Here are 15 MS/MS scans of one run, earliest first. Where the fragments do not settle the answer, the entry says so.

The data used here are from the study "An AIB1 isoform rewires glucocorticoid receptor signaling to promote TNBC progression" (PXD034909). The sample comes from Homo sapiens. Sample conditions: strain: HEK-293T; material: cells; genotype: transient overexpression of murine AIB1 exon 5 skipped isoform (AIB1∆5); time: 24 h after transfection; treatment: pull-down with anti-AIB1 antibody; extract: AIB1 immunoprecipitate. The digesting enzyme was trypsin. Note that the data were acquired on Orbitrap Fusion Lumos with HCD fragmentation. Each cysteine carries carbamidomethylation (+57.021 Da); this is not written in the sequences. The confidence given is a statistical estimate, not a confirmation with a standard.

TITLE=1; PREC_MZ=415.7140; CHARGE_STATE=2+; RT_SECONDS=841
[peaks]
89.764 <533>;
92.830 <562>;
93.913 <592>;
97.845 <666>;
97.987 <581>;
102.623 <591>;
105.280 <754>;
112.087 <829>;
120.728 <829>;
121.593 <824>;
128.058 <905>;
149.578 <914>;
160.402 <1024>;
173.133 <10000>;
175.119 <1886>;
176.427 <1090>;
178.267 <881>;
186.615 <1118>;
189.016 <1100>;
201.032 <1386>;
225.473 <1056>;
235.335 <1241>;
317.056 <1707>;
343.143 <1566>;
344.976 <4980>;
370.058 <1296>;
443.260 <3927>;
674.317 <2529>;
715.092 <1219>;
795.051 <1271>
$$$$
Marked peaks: none
Call: unknown

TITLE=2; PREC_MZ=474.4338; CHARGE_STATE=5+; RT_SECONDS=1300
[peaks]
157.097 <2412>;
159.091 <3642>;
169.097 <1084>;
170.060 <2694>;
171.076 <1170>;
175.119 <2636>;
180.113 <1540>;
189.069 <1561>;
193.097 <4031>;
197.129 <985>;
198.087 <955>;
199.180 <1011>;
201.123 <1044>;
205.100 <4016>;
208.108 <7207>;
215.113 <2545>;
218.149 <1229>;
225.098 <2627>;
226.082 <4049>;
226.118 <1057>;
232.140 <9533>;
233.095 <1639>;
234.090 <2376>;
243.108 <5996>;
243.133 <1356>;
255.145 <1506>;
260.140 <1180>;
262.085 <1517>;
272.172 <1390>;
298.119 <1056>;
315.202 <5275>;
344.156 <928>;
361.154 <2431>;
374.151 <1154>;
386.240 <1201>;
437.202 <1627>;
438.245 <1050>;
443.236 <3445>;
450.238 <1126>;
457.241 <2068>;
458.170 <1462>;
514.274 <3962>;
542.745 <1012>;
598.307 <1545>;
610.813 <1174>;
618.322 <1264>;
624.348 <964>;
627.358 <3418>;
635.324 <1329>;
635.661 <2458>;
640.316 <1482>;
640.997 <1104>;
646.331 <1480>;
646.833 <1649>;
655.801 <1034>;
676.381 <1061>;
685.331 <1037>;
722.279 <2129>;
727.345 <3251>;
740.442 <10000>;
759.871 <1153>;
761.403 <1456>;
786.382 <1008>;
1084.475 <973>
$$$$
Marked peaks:
y2 +AK 218.149
y3 +P 315.202
y4 +A 386.240
y6 +HT 624.348
y7 +H 761.403
y13^2+ 685.331
y17^3+ 598.307
y18^3+ +Q 640.997
b2 +CT 262.085
y2-NH3 201.123
a2 234.090
imm. W 159.091
Call: CTWQLGRPASESPHHHTAPAK
Reliability: 90%
Modifications: only the fixed ones
Molecular formula: C102H154N34O30S
Order not shown by the fragments: C1-T2, L5-P8, A9-H14, H16-T17, A20-K21

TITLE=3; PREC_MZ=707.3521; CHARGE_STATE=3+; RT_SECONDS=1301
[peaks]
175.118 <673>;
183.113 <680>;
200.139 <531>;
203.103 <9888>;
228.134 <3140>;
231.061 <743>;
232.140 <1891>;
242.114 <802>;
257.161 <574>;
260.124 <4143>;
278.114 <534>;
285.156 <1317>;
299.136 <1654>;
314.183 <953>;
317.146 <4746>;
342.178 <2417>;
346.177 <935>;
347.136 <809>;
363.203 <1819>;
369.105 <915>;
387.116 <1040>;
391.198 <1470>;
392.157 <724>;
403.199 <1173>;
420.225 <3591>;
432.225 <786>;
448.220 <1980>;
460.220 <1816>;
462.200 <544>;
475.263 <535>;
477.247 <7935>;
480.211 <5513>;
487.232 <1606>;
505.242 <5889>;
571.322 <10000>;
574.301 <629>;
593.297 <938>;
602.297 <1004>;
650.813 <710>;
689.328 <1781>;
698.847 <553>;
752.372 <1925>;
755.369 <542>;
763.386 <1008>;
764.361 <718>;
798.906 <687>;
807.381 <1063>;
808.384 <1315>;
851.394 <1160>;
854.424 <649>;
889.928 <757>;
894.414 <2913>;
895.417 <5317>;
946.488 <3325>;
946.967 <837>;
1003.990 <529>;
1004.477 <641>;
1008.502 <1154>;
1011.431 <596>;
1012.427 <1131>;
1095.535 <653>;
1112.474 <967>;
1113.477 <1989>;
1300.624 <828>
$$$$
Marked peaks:
y1 +R 175.118
y13^2+ 698.847
y14^2+ +L 755.369
b8^2+ 477.247
b10^2+ +YS 602.297
b11 +P 1300.624
b11^2+ 650.813
b10-H2O^2+ 593.297
Call: RYQYLSAAYSPVTTDTQR
Reliability: 90%
Modifications: none
Molecular formula: C93H142N26O31
Order not shown by the fragments: R1-Y4, S6-A8, Y9-S10, V12-Q17

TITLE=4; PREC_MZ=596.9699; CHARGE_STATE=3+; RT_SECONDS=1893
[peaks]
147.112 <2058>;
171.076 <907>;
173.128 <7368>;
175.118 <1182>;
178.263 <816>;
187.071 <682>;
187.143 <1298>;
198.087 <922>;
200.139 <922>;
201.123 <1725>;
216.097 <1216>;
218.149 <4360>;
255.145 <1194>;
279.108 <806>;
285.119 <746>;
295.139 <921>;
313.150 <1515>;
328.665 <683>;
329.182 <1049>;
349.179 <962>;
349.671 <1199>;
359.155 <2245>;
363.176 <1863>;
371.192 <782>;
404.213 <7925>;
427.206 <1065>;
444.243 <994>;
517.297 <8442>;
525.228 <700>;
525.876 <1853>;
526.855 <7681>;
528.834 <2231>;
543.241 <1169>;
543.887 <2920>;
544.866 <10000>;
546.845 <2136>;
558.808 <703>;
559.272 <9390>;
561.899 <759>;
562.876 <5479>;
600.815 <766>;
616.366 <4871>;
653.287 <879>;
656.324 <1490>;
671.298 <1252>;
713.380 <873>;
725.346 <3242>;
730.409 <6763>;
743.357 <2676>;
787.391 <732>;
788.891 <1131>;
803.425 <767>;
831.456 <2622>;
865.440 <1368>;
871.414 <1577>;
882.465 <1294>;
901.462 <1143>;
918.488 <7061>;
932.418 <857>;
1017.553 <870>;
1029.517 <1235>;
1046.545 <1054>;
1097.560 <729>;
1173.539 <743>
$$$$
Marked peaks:
y1 +K 147.112
y6 831.456
y7 +S 918.488
y8 +Q 1046.545
b7 743.357
b8 +Q 871.414
y7-NH3 901.462
y8-NH3 1029.517
b7-H2O 725.346
Call: EQDSLGLQSHEYRVK
Reliability: 85%
Modifications: none
Molecular formula: C76H121N23O27
Order not shown by the fragments: E1-L7, H10-V14

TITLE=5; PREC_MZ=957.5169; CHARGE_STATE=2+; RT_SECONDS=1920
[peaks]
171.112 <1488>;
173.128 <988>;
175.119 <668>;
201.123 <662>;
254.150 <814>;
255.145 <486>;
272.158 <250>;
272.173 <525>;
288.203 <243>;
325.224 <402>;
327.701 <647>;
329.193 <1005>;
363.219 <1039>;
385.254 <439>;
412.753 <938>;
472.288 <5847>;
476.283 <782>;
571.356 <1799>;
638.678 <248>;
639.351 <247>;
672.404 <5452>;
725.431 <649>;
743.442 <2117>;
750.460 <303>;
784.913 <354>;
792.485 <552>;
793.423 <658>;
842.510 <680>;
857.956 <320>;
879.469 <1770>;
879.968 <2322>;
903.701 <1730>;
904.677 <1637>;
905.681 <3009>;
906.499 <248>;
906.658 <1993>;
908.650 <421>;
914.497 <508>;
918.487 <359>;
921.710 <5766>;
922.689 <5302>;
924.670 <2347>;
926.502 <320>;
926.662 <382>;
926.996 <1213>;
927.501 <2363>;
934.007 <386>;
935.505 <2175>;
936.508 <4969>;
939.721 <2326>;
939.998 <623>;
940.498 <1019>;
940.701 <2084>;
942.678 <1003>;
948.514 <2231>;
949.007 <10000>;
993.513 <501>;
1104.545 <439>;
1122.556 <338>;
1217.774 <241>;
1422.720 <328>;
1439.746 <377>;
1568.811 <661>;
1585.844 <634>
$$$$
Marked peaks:
y1 +R 175.119
y2 +I 288.203
y4 +ST 476.283
y8 993.513
y9 +E 1122.556
y13 1585.844
y13^2+ 793.423
b3 +TAR 329.193
b7 792.485
y9-H2O 1104.545
y13-NH3 1568.811
y13-NH3^2+ 784.913
precursor-H2O^2+ 948.514
precursor-NH3^2+ 949.007
Call: TARPPLREQQFNSTIR
Reliability: 90%
Modifications: none
Molecular formula: C82H136N28O25
Order not shown by the fragments: T1-R3, P4-R7, Q9-N12, S13-T14

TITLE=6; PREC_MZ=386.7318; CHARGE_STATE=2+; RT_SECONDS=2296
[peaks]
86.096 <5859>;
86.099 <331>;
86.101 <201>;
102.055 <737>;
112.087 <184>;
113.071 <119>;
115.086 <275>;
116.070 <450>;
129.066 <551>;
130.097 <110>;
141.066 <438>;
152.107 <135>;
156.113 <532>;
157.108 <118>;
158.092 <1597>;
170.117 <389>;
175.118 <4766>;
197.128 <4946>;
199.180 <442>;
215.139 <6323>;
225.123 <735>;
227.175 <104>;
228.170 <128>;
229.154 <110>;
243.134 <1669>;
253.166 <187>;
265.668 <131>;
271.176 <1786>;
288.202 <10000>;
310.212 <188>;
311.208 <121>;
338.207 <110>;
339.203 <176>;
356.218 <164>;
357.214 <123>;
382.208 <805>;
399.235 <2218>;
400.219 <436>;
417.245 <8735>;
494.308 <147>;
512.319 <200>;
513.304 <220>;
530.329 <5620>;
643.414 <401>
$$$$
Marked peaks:
y4 417.245
y5 +L 530.329
y5^2+ 265.668
y6 +L 643.414
b2 +EL 243.134
b3 +L 356.218
y2-H2O 228.170
y2-NH3 229.154
y4-H2O 399.235
y4-NH3 400.219
y5-NH3 513.304
b2-H2O 225.123
b3-H2O 338.207
a1 102.055
a2 215.139
internal LL-CO 199.180
internal LL 227.175
imm. L/I 86.096
Call: ELLGNVK
Reliability: 35%

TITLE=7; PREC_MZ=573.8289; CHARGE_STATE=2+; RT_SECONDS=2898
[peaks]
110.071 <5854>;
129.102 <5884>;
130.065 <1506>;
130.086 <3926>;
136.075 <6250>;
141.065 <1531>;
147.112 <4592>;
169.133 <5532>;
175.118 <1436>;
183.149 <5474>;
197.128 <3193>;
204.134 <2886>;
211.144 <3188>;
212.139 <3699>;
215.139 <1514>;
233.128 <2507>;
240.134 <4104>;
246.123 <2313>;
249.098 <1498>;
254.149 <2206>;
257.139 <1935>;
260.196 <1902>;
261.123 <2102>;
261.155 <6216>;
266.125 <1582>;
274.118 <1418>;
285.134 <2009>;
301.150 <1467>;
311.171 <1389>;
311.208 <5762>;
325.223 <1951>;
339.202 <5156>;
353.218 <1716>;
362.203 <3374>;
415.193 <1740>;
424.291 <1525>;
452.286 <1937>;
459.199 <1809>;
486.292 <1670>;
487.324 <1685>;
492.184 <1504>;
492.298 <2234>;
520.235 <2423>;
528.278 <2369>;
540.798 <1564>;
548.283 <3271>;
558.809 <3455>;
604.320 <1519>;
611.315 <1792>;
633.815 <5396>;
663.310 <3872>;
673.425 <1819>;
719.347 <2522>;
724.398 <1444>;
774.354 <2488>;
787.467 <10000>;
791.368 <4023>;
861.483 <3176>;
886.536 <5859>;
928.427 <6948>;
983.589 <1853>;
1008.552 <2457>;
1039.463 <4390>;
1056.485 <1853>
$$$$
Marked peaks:
y1 +K 147.112
y2 +L 260.196
y4 +NI 487.324
y6 +SV 673.425
y7 +N 787.467
y8 +V 886.536
y9 +P 983.589
y9^2+ 492.298
b2 +YP 261.123
y1-H2O 129.102
y1-NH3 130.086
a2 233.128
internal VNS 301.150
internal PVN 311.171
internal NSVN 415.193
internal PVNSVN 611.315
imm. Y 136.075
Call: YPVNSVNILK
Reliability: 99%
Modifications: none
Molecular formula: C53H87N13O15
Order not shown by the fragments: S5-V6, N7-I8

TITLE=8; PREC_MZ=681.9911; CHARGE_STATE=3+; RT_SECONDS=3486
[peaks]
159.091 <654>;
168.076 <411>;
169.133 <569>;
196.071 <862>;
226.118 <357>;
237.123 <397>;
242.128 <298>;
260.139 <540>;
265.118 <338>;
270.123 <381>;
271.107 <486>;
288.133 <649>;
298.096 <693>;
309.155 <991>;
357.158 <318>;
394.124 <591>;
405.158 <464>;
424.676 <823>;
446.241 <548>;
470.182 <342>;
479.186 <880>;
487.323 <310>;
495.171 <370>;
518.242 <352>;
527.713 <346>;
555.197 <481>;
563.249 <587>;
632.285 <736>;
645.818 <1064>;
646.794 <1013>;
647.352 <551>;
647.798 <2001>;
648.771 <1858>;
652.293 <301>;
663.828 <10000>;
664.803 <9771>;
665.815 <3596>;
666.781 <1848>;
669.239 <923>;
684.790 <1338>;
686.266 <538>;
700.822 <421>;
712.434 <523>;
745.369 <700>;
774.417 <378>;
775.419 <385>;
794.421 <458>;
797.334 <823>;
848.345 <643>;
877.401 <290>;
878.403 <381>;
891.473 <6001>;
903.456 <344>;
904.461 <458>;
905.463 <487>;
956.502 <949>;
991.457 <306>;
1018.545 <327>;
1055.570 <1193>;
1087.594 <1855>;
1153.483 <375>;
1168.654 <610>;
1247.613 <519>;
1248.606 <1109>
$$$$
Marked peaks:
y4 487.323
y5 +C 647.352
y6 +F 794.421
y7 +P 891.473
y7^2+ 446.241
y9 +PV 1087.594
b2 +HC 298.096
b4 +QE 555.197
b5 +N 669.239
b6 +K 797.334
b7^2+ +C 479.186
b8^2+ +P 527.713
b9 +V 1153.483
b7-H2O^2+ 470.182
internal CPV 357.158
internal PFC 405.158
internal PFCL 518.242
internal PFCLN 632.285
internal PFCLNI 745.369
Call: HCQENKCPVPFCLNIK
Reliability: 99%
Modifications: only the fixed ones
Molecular formula: C87H138N26O25S3
Order not shown by the fragments: H1-C2, Q3-E4, L13-K16

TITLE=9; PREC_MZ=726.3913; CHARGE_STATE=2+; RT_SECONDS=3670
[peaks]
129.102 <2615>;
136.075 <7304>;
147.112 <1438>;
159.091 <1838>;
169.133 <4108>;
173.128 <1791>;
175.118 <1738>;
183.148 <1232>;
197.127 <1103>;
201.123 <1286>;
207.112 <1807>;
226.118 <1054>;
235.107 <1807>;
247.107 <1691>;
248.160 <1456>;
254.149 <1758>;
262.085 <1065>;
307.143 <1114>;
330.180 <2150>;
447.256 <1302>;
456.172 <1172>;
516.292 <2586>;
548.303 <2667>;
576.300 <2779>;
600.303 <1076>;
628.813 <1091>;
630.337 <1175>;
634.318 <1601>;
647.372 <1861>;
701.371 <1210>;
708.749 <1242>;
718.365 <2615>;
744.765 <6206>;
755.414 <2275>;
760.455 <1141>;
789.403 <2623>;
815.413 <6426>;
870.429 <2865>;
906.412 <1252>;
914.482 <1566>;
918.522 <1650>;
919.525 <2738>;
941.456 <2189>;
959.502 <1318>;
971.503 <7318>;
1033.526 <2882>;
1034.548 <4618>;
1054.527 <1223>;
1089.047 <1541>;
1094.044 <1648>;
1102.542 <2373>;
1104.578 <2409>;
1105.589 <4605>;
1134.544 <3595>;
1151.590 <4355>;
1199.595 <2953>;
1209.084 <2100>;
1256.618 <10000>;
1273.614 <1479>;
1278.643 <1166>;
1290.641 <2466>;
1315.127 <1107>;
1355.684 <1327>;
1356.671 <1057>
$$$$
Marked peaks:
y1 +K 147.112
y2 +T 248.160
y4 +AQ 447.256
y5 +T 548.303
y6 +V 647.372
y7 +I 760.455
y9 +GT 918.522
y11 +AD 1104.578
b2 +FS 235.107
y1-H2O 129.102
b3-H2O 330.180
a2 207.112
Call: FSLADGTIVTAQTK
Reliability: 90%
Modifications: none
Molecular formula: C64H106N16O22
Order not shown by the fragments: F1-S2, A4-D5, G6-T7, A11-Q12

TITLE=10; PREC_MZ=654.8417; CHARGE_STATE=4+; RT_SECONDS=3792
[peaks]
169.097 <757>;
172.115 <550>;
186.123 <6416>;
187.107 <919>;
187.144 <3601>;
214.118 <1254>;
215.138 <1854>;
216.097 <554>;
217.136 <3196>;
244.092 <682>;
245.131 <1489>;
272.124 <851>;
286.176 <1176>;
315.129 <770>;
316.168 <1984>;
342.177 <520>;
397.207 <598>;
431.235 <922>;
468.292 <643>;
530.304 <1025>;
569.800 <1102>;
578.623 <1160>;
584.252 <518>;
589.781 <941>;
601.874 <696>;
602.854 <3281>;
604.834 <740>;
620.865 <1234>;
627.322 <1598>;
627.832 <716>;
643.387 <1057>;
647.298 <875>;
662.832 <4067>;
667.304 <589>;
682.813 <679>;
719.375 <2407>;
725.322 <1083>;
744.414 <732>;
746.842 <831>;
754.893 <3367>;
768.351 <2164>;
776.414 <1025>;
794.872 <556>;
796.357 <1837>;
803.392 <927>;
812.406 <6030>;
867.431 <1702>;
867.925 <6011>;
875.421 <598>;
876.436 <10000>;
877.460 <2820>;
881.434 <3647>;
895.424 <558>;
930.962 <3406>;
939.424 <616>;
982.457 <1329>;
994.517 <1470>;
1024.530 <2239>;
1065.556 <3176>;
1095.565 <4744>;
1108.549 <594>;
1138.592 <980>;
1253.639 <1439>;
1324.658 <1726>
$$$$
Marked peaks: none
Call: unknown

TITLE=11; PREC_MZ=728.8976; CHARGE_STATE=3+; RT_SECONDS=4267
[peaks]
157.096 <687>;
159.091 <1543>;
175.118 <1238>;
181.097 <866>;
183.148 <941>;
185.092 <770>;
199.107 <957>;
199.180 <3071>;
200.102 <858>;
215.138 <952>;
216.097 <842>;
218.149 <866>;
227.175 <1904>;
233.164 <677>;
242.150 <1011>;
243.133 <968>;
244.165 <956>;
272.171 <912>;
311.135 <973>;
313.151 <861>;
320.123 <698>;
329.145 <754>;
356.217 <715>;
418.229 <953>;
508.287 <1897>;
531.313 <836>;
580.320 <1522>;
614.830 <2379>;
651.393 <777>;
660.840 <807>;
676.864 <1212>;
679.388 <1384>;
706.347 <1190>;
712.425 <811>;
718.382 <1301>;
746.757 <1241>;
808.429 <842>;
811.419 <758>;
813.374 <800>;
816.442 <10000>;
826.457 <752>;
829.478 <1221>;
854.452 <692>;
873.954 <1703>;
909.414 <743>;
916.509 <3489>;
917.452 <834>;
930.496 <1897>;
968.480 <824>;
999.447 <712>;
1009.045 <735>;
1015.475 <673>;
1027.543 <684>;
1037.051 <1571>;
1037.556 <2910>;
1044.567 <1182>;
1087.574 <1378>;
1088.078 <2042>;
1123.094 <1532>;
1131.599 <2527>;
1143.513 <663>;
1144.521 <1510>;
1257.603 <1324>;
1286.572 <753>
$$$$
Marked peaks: none
Call: no confident match
Seems to contain ions of: DDPSQSANLLAEAK (2+, m/z 729.86): y2 218.149, y4 418.229, y5 531.313, y8 829.478, y9 916.509, y10 1044.567, y11 1131.599

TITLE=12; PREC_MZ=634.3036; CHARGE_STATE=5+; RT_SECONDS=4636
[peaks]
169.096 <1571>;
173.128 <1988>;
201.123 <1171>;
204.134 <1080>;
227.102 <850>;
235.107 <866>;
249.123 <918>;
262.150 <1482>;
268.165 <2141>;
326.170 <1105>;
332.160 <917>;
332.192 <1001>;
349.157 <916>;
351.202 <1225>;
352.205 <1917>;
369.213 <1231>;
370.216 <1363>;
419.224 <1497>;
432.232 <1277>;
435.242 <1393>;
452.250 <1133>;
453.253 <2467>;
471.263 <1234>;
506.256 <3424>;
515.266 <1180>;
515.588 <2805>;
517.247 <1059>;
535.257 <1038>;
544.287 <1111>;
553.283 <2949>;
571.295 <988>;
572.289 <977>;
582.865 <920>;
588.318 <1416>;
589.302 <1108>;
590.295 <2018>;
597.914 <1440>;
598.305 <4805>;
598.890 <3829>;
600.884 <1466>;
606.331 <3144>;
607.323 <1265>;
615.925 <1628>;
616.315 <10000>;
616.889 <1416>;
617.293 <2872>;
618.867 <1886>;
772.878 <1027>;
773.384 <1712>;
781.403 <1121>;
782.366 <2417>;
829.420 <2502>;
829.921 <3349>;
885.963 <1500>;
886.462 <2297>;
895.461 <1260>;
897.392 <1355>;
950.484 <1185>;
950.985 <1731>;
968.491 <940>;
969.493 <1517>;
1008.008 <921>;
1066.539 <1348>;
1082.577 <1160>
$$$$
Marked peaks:
y2 +GK 204.134
y4 +GA 332.192
y5 +S 419.224
y6 +S 506.256
y8 +FE 782.366
y9 +D 897.392
b3^2+ +MRL 201.123
b12^2+ 772.878
b12^3+ 515.588
b13^2+ +L 829.420
b13^3+ 553.283
b14^2+ +L 885.963
b15^2+ +E 950.484
y7-H2O 617.293
b12^2+ iso1 773.384
b13^2+ iso1 829.921
b14^2+ iso1 886.462
b15^2+ iso1 950.985
Call: MRLEKEIETYHNLLEGGQEDFESSGAGK
Reliability: 90%
Modifications: none
Molecular formula: C135H211N37O49S
Order not shown by the fragments: M1-L3, E4-N12, G16-E19, F21-E22, G25-A26, G27-K28

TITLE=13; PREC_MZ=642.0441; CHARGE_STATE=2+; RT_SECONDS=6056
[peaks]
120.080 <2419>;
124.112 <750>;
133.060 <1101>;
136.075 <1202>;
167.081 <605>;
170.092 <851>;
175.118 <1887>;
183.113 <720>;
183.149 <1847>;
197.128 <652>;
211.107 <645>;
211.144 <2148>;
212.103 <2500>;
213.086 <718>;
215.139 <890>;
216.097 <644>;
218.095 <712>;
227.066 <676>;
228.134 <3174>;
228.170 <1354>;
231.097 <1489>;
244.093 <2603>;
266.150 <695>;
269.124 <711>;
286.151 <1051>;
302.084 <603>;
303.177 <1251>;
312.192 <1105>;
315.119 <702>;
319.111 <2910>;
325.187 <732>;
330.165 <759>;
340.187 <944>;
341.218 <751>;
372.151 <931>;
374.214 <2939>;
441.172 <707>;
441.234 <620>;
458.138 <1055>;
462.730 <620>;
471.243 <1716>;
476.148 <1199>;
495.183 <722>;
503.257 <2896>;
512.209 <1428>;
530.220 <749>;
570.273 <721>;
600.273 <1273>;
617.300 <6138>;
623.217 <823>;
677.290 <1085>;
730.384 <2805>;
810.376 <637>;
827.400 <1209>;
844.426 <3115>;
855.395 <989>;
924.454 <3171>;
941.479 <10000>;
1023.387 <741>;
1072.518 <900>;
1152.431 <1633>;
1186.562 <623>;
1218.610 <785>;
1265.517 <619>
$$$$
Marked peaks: none
Call: no peptide assigned

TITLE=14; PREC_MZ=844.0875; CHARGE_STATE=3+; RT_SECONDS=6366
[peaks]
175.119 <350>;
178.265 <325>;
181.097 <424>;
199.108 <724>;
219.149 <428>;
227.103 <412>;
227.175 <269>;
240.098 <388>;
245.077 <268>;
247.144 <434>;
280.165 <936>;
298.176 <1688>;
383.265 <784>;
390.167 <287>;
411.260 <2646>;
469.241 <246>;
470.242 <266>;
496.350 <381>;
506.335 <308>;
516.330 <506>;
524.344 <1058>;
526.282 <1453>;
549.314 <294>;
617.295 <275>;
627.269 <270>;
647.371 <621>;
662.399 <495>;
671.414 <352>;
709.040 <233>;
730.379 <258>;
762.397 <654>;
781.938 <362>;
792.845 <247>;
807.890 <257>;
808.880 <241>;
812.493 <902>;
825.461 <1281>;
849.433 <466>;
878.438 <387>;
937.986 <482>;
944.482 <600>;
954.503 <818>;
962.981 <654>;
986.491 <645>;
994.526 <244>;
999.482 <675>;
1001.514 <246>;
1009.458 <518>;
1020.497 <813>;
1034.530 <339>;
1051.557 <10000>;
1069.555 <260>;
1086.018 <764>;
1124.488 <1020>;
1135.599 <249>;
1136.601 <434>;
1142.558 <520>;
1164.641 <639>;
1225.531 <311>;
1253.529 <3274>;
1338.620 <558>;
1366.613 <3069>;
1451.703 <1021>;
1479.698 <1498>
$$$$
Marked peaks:
y1 +R 175.119
y4 +NFI 549.314
y5 +L 662.399
y6 +Y 825.461
y7 +E 954.503
y8 +P 1051.557
y8^2+ 526.282
y9 +I 1164.641
b4 516.330
b5 +M 647.371
b6 +D 762.397
b7 +S 849.433
b8 +C 1009.458
b9 +D 1124.488
b10 +E 1253.529
b10^2+ 627.269
b11 +L 1366.613
b12 +I 1479.698
y7-NH3^2+ 469.241
y8-NH3 1034.530
a10 1225.531
a11 1338.620
a12 1451.703
internal PE-CO 199.108
internal VF-CO 219.149
internal PE 227.103
internal LI 227.175
internal DE 245.077
internal VF 247.144
internal PEY 390.167
internal PEYLN 617.295
Call: RVFIMDSCDELIPEYLNFIR
Reliability: 99%
Modifications: only the fixed ones
Molecular formula: C114H176N28O33S2
Order not shown by the fragments: R1-I4, N17-I19

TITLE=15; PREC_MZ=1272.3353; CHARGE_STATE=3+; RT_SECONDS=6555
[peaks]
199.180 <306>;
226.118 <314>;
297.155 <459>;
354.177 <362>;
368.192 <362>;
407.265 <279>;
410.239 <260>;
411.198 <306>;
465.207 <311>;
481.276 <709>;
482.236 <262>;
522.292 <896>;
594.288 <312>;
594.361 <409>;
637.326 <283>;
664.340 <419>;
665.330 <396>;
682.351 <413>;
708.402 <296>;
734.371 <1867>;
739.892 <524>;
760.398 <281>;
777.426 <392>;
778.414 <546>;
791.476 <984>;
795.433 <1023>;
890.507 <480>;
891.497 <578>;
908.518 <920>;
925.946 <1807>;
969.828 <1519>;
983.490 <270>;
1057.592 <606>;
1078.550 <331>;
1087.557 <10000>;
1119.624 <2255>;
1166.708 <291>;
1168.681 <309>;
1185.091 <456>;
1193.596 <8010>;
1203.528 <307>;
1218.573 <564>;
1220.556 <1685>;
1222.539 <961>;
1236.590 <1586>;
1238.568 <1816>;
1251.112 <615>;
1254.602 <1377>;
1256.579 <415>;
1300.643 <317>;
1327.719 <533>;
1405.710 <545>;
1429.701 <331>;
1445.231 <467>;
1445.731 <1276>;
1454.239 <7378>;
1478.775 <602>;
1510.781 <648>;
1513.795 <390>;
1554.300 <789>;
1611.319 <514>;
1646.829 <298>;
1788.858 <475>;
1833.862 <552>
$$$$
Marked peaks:
y7 791.476
y10 +GRD 1119.624
y13 +LMD 1478.775
y13^2+ 739.892
y16^2+ +PCD 925.946
y19^2+ +PLI 1087.557
y21^2+ +PD 1193.596
y22^2+ +D 1251.112
y23^2+ +V 1300.643
y25^2+ +PI 1405.710
y26^2+ +P 1454.239
y27^2+ +L 1510.781
y28^2+ +S 1554.300
y29^2+ +N 1611.319
y30^2+ +A 1646.829
b7 594.361
b8 +N 708.402
b9 +S 795.433
b10 +L 908.518
y16-NH3 1833.862
y19-H2O^2+ 1078.550
y21-NH3^2+ 1185.091
y26-H2O^2+ 1445.231
y26-NH3^2+ 1445.731
b9-H2O 777.426
b9-NH3 778.414
b10-H2O 890.507
b10-NH3 891.497
a2 199.180
internal AGP 226.118
internal AGPA 297.155
internal PAAN 354.177
internal PPIV 407.265
internal PPIVD 522.292
Call: LIAGPAANSLPPIVDPDPLIPCDLMDGRDAFLTLAR
Reliability: 90%
Modifications: only the fixed ones
Molecular formula: C170H276N44O51S2
Order not shown by the fragments: L1-A6, P12-I13, P16-D17, P18-I20, P21-D23, L24-D26, G27-D29, A30-R36